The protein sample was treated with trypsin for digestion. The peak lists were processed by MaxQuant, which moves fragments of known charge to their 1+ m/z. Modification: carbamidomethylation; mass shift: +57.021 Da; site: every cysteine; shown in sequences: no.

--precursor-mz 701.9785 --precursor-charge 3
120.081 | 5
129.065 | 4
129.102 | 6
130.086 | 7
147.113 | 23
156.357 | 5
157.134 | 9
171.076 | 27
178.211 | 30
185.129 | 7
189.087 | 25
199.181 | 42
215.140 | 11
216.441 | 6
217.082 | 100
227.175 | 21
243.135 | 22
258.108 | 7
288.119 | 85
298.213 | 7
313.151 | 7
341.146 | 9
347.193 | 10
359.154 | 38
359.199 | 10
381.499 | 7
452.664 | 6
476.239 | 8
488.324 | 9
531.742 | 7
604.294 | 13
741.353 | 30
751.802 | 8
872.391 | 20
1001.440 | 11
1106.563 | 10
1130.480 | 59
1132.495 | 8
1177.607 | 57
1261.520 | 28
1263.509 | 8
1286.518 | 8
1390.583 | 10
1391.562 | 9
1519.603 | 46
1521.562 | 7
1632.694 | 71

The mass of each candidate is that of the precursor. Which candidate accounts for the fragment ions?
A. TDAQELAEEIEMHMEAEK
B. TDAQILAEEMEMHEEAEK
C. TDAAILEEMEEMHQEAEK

Candidate C: TDAAILEEMEEMHQEAEK. b and y ions with a match: 5 for A, 6 for B and 14 for C.

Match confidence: very strong, 99%
What each peak is: 147.113 y1, 347.193 y3, 476.239 y4, 604.294 y5, 741.353 y6, 872.391 y7, 1001.440 y8, 1130.480 y9, 1261.520 y10, 1519.603 y12, 1632.694 y13, 217.082 b2, 288.119 b3, 359.154 b4, 129.102 y1-H2O, 130.086 y1-NH3, 341.146 b4-H2O, 189.087 a2, 157.134 internal AI-CO, 185.129 internal AI, 199.181 internal IL-CO, 215.140 internal LE-CO, 227.175 internal IL, 243.135 internal LE, 258.108 internal QE, 298.213 internal AIL